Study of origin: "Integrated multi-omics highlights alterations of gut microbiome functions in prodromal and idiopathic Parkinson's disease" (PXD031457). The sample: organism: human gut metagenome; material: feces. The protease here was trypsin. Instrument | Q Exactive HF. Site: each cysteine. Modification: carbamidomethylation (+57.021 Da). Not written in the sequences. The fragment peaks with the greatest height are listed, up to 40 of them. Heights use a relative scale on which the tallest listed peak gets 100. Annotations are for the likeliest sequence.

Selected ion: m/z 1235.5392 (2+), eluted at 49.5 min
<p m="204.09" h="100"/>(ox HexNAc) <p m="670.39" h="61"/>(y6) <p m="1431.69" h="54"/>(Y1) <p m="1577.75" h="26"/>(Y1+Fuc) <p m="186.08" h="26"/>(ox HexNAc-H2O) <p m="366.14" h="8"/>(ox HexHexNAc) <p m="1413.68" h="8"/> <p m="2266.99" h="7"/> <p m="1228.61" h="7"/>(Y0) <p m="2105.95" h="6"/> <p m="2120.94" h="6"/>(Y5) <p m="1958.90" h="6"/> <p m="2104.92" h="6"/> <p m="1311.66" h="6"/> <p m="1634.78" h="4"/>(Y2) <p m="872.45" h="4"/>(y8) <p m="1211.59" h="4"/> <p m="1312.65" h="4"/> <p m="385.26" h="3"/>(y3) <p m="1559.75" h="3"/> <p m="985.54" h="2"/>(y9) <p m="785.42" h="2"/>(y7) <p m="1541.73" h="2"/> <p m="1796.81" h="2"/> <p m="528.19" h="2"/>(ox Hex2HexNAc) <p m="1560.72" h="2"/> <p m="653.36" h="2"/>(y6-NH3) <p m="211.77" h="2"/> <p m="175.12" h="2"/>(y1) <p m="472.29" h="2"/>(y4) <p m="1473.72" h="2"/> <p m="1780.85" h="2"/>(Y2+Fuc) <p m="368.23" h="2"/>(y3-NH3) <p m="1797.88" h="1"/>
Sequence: EN(+1241.45)ISDPTSPLR (90%)
PTMs: an N-glycan of composition HexNAc3Hex3Fuc1 on N2
Elemental formula: C99H164N18O54
Monoisotopic mass: 2469.0640 Da
Error: -0.1 ppm
Measured neutral mass: 2469.064 Da
Order not fixed by the main ion series: E1-N2, P6-T7, P9-L10